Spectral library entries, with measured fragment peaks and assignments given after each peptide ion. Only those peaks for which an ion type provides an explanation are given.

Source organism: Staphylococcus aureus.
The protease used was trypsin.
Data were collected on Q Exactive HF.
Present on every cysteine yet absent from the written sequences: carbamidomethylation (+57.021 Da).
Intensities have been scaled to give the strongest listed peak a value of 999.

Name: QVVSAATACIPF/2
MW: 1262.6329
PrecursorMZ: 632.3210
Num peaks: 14
101.072 79 a1
120.081 543 imm. F
133.043 108 imm. C(cam)
166.086 248 y1
200.140 90 a2
228.134 94 b2
263.139 999 y2
327.202 50 b3
397.208 45 b4-NH3
467.262 51 b5-H2O
485.272 39 b5
538.300 46 b6-H2O
556.309 40 b6
639.348 47 b7-H2O
Certainty: 0.99

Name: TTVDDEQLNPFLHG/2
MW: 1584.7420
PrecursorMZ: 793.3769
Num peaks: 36
110.072 851 imm. H
120.081 175 imm. F
173.129 188 internal TV-CO
175.108 438 a2
185.092 690 b2-H2O
187.108 121 internal VD-CO
195.088 99 y2-H2O
201.124 119 internal TV
203.103 412 b2
212.103 95 internal NP
213.098 999 y2
215.103 97 internal VD
217.082 92 internal DE-CO
217.134 116 internal PF-CO
223.155 88 internal LH-CO
231.061 91 internal DD
240.098 84 internal EQ-H2O
245.077 112 internal DE
245.128 157 internal PF
251.150 129 internal LH
258.109 77 internal EQ
284.160 205 b3-H2O
326.183 300 y3
330.129 138 internal VDD
358.213 127 internal PFL
359.173 109 internal NPF
360.104 116 internal DDE
373.135 110 internal DEQ
472.257 111 internal LNPF
473.251 104 y4
488.162 117 internal DDEQ
495.272 140 internal PFLH
570.303 741 y5
684.346 204 y6
797.431 123 y7
1284.591 123 y11
Certainty: 0.99

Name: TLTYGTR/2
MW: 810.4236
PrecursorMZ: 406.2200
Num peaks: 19
74.061 155 a1
86.097 595 imm. L/I
112.087 31 imm. R-NH3
136.076 187 imm. Y
158.093 82 y1-NH3
159.077 23 internal GT
175.119 189 y1
187.144 999 a2
197.129 73 b2-H2O
215.139 120 b2
237.124 106 internal TY-CO
247.108 23 internal TY-H2O
259.140 35 y2-NH3
265.118 27 internal TY
316.162 80 y3-NH3
333.188 142 y3
479.225 24 y4-NH3
496.253 134 y4
597.300 188 y5
Certainty: 0.95

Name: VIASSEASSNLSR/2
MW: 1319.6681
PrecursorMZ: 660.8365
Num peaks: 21
158.093 41 y1-NH3
159.077 55 internal AS
173.129 79 internal LS-CO
175.119 153 y1
185.129 39 internal IA
185.165 999 a2
201.124 86 internal LS
213.160 530 b2
217.082 43 internal SE
262.151 56 y2
284.197 101 b3
297.156 105 internal SNL-H2O
315.166 57 internal SNL
576.310 92 y5
663.342 255 y6
734.379 341 y7
863.422 140 y8
950.454 210 y9
1037.487 290 y10
1090.515 78 y11-H2O
1108.524 555 y11
Certainty: 0.90